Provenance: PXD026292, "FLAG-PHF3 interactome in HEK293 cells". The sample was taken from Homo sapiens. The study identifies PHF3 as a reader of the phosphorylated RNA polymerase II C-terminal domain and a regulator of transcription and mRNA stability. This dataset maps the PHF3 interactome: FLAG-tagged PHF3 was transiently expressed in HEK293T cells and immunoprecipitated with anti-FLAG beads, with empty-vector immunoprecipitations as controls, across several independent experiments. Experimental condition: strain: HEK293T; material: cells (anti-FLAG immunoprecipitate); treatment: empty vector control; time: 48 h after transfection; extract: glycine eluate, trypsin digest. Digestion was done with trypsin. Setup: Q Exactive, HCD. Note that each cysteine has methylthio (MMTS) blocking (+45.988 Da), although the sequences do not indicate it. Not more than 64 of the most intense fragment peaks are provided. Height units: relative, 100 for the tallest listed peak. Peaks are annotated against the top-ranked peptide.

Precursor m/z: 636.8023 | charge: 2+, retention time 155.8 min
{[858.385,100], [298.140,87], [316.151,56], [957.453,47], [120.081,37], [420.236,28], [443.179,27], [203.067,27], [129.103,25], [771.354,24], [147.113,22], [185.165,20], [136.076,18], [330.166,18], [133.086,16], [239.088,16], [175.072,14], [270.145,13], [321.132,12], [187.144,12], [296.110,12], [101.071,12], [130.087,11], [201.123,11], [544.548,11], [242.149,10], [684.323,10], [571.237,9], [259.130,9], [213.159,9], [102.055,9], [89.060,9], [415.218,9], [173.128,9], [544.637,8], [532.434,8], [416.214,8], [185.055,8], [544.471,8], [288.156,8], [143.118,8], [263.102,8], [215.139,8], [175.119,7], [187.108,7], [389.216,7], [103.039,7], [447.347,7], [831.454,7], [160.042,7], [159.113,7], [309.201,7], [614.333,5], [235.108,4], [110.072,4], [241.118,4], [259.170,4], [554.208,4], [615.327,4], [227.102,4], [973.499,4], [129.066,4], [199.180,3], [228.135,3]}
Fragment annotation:
147.11	y1 +K
296.11	y2 +C
443.18	y3 +F
571.24	y4 +Q
684.32	y5 +L
771.35	y6 +S
858.39	y7 +S
957.45	y8 +V
203.07	b2 +DS
316.15	b3 +L
415.22	b4 +V
129.10	y1-H2O
130.09	y1-NH3
554.21	y4-NH3
185.06	b2-H2O
298.14	b3-H2O
175.07	a2
288.16	a3
159.11	int. VS-CO
173.13	int. SL-CO
185.17	int. LV-CO
187.11	int. VS
201.12	int. SL
213.16	int. LV
242.15	int. LQ
389.22	int. LQF
416.21	int. SSLQ
101.07	Imm-Q
120.08	Imm-F
Assignment: DSLVSSLQFCK - 99%
PTMs: only the fixed ones
Error: +0.8 ppm
Intensity explained: 67%
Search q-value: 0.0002
Protein match: Cleavage and polyadenylation specificity factor subunit 2 (CPSF2, Q9P2I0)
Protein positions: 612-622
Precursor neutral mass: 1271.590 Da
Stretches of unproven order: D1-S2